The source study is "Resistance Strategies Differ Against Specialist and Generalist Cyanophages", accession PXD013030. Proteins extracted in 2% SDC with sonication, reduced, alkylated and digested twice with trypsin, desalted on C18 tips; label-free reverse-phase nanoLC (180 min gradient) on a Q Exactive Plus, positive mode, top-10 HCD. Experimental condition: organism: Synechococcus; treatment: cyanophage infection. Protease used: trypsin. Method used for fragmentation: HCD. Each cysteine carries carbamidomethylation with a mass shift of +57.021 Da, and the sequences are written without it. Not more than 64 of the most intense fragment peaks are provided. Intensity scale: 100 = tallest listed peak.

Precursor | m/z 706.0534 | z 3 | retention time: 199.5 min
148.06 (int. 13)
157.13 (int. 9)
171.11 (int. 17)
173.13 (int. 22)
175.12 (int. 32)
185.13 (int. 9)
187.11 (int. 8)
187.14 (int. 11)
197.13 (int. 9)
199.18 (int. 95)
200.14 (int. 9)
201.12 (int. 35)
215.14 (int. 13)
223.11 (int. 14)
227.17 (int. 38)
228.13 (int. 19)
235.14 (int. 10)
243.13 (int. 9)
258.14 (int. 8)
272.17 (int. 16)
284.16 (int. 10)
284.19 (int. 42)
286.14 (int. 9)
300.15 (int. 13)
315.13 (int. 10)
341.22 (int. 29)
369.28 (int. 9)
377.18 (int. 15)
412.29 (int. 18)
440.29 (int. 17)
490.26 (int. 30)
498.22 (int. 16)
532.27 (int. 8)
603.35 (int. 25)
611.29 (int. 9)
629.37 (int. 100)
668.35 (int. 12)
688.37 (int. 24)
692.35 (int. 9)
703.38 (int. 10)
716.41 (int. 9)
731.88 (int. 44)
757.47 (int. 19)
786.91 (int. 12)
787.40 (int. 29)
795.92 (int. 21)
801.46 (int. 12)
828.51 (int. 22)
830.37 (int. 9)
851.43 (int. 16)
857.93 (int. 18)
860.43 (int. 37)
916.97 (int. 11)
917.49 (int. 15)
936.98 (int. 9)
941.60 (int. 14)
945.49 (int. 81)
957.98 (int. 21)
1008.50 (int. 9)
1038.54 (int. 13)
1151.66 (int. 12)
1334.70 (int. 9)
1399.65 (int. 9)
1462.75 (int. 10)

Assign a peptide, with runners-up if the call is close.
IIGLEQGADDYLAKPFLPR (0.99)

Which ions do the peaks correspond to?
157.13 = int. LA-CO; 171.11 = int. IG; 175.12 = y1; 185.13 = int. LA; 199.18 = a2; 200.14 = int. AK; 215.14 = int. LE-CO; 227.17 = b2; 243.13 = int. LE; 272.17 = y2; 284.19 = b3; 300.15 = int. GLE; 629.37 = y5; 703.38 = y12 2+; 731.88 = y13 2+; 757.47 = y6; 786.91 = y14-H2O 2+; 787.40 = y14-NH3 2+; 795.92 = y14 2+; 828.51 = y7; 851.43 = y15-H2O 2+; 857.93 = b16-NH3 2+; 860.43 = y15 2+; 916.97 = y16 2+; 936.98 = y17-NH3 2+; 941.60 = y8; 945.49 = y17 2+; 1334.70 = y11; 1462.75 = y13

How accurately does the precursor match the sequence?
Theoretical m/z = 706.0528, thus error = +0.9 ppm.

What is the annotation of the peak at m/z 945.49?
The peak at m/z 945.49 is y17 2+: the last 17 residues (GLEQGADDYLAKPFLPR), charge 2+.

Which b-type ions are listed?
b2 and b3.

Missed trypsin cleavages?
The peptide contains none.